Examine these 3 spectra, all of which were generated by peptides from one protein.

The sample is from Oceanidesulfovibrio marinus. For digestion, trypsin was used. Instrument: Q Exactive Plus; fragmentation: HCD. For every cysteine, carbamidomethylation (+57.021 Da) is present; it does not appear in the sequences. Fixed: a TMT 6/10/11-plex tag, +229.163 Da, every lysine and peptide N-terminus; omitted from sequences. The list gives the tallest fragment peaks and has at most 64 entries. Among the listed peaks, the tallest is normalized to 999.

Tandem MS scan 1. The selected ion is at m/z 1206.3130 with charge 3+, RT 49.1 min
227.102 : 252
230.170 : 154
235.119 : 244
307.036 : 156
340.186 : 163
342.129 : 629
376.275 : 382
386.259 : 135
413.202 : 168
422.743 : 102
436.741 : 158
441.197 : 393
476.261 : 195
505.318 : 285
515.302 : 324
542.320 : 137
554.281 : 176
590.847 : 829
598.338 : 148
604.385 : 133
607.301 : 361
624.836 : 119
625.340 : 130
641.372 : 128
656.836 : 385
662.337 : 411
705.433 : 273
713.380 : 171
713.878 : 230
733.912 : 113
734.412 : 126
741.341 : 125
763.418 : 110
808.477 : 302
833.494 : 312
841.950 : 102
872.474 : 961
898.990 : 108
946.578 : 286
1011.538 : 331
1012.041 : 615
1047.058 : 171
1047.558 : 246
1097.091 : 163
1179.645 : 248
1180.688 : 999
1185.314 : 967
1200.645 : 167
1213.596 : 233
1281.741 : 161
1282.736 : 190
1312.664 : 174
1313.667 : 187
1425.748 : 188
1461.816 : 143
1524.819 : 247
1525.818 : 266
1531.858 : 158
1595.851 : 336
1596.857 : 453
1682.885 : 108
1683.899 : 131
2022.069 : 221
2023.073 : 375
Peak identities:
376.275: y1 +K
505.318: y2 +E
604.385: y3 +V
705.433: y4 +T
833.494: y5 +Q
946.578: y6 +L
542.320: y7++ +H
1180.688: y8 +P
590.847: y8++
1281.741: y9 +T
641.372: y9++
733.912: y11++ +NA
1682.885: y13 +SE
841.950: y13++
1011.538: y16++ +PEL
1047.058: y17++ +A
386.259: b2 +GV
515.302: b3 +E
662.337: b4 +M(+15.99)
872.474: b6 +PL
1213.596: b9 +PED
1312.664: b10 +V
1425.748: b11 +I
1524.819: b12 +V
1595.851: b13 +A
2022.069: b17
598.338: b4-CH4SO
808.477: b6-CH4SO
1531.858: b13-CH4SO
1200.645: parent-NH3+++
227.102: int. PE
235.119: int. PH
340.186: int. LPE
342.129: int. PED
441.197: int. PEDV
476.261: int. PHLQ
554.281: int. PEDVI
230.170: cleaved tag
734.412: y11++ M+1
1012.041: y16++ M+1
1047.558: y17++ M+1
1282.736: y9 M+1
1313.667: b10 M+1
1525.818: b12 M+1
1596.857: b13 M+1
1683.899: y13 M+1
2023.073: b17 M+1
ID: GVEM(+15.99)PLPEDVIVAPELSENATPHLQTVEK
Posterior probability: 0.99

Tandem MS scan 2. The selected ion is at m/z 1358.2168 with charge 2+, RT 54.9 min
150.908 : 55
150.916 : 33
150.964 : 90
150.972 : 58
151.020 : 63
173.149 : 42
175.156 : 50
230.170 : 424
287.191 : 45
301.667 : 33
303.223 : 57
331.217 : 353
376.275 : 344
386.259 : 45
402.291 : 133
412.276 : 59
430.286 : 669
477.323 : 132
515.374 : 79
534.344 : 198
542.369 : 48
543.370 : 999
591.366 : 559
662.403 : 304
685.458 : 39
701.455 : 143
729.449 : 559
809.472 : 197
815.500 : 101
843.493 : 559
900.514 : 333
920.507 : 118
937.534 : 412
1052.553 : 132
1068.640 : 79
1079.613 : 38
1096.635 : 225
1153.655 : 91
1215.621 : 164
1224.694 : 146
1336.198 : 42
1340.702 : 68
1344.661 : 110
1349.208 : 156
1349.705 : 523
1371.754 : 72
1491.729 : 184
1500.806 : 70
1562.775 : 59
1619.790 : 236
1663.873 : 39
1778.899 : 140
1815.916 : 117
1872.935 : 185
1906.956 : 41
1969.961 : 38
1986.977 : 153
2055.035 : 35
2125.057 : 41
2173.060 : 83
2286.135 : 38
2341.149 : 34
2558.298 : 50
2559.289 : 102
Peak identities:
376.275: y1 +K
477.323: y2 +T
534.344: y3 +G
591.366: y4 +G
662.403: y5 +A
809.472: y6 +F
937.534: y7 +Q
1052.553: y8 +D
1215.621: y9 +Y
1344.661: y10 +E
1491.729: y11 +F
1562.775: y12 +A
1619.790: y13 +G
1815.916: y15 +PV
1872.935: y16 +G
1986.977: y17 +N
2173.060: y18 +W
2286.135: y19 +L
331.217: b1 +T
430.286: b2 +V
543.370: b3 +L
729.449: b4 +W
843.493: b5 +N
900.514: b6 +G
1096.635: b8 +PV
1153.655: b9 +G
1224.694: b10 +A
1371.754: b11 +F
1500.806: b12 +E
1663.873: b13 +Y
1778.899: b14 +D
1906.956: b15 +Q
2125.057: b17 +FA
920.507: y7-NH3
1969.961: y17-NH3
412.276: b2-H2O
1079.613: b8-NH3
303.223: a1
402.291: a2
515.374: a3
701.455: a4
815.500: a5
1068.640: a8
1349.208: parent-H2O++
1349.705: parent-NH3++
230.170: cleaved tag
ID: TVLWNGPVGAFEYDQFAGGTK
Posterior probability: 0.99

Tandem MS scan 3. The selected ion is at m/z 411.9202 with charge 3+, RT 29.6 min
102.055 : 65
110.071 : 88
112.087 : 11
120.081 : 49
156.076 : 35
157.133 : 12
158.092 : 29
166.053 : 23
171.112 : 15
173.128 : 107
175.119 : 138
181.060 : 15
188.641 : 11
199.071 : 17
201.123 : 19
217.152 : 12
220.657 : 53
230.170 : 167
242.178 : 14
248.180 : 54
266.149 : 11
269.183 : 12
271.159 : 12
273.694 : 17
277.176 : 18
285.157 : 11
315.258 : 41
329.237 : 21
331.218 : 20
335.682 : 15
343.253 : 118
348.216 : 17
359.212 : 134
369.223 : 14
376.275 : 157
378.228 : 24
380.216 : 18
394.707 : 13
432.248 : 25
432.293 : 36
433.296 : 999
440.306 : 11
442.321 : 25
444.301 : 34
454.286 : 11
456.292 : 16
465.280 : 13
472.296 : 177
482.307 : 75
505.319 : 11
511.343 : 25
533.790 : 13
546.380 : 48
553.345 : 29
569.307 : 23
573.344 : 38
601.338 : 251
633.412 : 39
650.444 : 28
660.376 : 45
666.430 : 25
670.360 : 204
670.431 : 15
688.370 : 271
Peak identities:
376.275: y1 +K
188.641: y1++
433.296: y2 +G
217.152: y2++
546.380: y3 +L
273.694: y3++
633.412: y4 +S
359.212: b1 +E
472.296: b2 +L
601.338: b3 +E
688.370: b4 +S
454.286: b2-H2O
670.360: b4-H2O
331.218: a1
444.301: a2
573.344: a3
660.376: a4
171.112: int. LG
173.128: int. SL-CO
201.123: int. SL
102.055: imm. E
230.170: cleaved tag
ID: ELESLGK
Posterior probability: 0.99

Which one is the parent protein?
Phosphoglycerate kinase (pgk, A0A6P1ZLI5).

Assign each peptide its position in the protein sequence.
ELESLGK (170-176), GVEMPLPEDVIVAPELSENATPHLQTVEK (253-281), TVLWNGPVGAFEYDQFAGGTK (308-328).

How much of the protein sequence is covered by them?
The sequence coverage is 57 of 392 residues, equal to 15%.